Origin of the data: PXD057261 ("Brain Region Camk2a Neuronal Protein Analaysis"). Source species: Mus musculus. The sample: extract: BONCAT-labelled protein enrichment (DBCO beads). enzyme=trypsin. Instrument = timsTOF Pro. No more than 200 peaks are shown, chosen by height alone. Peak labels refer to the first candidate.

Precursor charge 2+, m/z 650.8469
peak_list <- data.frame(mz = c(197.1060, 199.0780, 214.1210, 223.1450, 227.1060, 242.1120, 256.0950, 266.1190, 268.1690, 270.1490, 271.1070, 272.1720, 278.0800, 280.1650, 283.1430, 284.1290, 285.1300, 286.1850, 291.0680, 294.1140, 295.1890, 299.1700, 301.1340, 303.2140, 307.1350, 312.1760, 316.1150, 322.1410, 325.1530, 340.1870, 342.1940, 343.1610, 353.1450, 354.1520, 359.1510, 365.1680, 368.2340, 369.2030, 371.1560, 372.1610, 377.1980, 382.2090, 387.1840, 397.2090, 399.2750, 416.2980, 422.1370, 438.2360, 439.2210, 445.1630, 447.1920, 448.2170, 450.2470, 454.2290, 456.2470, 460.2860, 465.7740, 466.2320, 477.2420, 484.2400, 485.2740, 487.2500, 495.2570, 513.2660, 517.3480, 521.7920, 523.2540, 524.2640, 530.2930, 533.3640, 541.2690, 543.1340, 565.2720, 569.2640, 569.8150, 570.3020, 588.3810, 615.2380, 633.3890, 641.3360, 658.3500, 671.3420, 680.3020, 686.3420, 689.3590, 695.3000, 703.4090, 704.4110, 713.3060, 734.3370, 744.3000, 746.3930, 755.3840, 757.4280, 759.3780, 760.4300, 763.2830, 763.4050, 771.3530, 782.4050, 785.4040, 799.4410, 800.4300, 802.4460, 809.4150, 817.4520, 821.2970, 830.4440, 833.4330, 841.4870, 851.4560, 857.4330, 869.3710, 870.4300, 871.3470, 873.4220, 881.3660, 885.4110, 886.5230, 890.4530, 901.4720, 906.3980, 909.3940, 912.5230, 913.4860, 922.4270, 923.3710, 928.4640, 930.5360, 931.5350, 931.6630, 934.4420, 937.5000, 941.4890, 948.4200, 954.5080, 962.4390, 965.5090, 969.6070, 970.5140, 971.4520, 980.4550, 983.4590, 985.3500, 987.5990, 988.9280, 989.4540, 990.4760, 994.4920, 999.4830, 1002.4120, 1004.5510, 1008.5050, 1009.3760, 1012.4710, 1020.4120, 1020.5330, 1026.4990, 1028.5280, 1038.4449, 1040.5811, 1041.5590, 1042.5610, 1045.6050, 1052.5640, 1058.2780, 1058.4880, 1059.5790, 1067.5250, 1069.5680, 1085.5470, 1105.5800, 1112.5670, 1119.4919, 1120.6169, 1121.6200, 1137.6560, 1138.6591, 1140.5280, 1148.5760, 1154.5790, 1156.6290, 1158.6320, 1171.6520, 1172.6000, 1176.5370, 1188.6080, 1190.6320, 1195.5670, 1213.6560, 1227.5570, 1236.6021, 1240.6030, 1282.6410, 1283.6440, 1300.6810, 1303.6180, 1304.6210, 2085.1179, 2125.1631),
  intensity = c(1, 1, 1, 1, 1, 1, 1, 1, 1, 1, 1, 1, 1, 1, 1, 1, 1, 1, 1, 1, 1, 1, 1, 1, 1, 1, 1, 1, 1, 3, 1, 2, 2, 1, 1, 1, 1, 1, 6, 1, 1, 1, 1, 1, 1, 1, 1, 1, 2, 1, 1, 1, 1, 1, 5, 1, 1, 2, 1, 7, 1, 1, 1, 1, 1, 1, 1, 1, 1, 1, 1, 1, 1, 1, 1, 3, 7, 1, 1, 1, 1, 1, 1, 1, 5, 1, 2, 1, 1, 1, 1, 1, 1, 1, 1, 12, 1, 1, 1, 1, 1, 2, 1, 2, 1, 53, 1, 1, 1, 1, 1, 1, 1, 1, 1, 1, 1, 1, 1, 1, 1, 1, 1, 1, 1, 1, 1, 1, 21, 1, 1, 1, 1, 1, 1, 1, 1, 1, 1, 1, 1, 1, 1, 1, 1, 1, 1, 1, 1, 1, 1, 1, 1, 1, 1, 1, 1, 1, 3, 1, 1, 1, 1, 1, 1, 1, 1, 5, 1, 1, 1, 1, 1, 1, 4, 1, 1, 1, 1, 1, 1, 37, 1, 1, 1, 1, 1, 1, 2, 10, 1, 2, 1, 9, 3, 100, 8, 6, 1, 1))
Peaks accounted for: 303.21 = y2 +RK, 416.30 = y3 +I, 517.35 = y4 +T, 588.38 = y5 +A, 703.41 = y6 +D, 760.43 = y7 +G, 817.45 = y8 +G, 930.54 = y9 +L, 465.77 = y9^2+, 1059.58 = y10 +E, 530.29 = y10^2+, 1156.63 = y11 +P, 1213.66 = y12 +G, 242.11 = b3 +SGP, 371.16 = b4 +E, 484.24 = b5 +L, 713.31 = b8 +GGD, 1154.58 = b12, 286.19 = y2-NH3, 399.28 = y3-NH3, 799.44 = y8-H2O, 800.43 = y8-NH3, 912.52 = y9-H2O, 1041.56 = y10-H2O, 569.82 = y11-H2O^2+, 570.30 = y11-NH3^2+, 353.15 = b4-H2O, 466.23 = b5-H2O, 523.25 = b6-H2O, 695.30 = b8-H2O, 214.12 = a3, 343.16 = a4, 456.25 = a5, 1300.68 = p, 340.19 = int. PEL, 397.21 = int. GPEL, 454.23 = int. PELGG, 354.15 = b4-H2O isotope, 372.16 = b4 isotope, 704.41 = y6 isotope, 931.54 = y9 isotope, 1042.56 = y10-H2O isotope
Rank 1: SGPELGGDATIRK (99%)
Calculated monoisotopic mass: 1299.6783 Da
Precursor mass error: +0.7 ppm
Matched intensity: 76%
Backbone bonds with an ion: 12 of 12
Neutral mass: 1299.679 Da
Residues whose order the peaks leave open: none